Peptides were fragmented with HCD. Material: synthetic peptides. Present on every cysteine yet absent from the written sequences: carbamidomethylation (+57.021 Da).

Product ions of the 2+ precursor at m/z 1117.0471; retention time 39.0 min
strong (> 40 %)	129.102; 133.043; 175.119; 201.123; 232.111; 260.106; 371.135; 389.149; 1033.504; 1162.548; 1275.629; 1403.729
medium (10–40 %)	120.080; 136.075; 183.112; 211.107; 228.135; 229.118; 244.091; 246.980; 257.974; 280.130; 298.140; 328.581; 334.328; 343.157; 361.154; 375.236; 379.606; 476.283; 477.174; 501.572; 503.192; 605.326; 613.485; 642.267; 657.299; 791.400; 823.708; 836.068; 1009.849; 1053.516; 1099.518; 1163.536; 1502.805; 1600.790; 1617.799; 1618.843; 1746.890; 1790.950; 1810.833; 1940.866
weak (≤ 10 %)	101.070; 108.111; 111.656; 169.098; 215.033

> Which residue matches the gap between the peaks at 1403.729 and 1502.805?
Peak-to-peak difference 99.076; matches valine (V), residue mass 99.068.

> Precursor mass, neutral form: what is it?
2232.080 Da. Working: subtract the proton mass 1.00728 from the m/z, then multiply by 2.

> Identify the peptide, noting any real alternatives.
EVCVQDVKLENQWETSIR, almost certain

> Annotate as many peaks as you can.
C(cam) immonium 133.043
b3-H2O+ 371.135
y10+ 1275.629
y11+ 1403.729
VC internal 260.106
VC-CO internal 232.111
b3+ 389.149
y8+ 1033.504
y1+ 175.119
y9+ 1162.548
a2+ 201.123
y4+ 476.283
QD internal 244.091
y6+ 791.400
CVQD internal 503.192
b2-H2O+ 211.107
b2+ 229.118
y5+ 605.326
y12+ 1502.805
y13-NH3+ 1600.790
a3+ 361.154
y3+ 375.236
VQ internal 228.135
Q immonium 101.070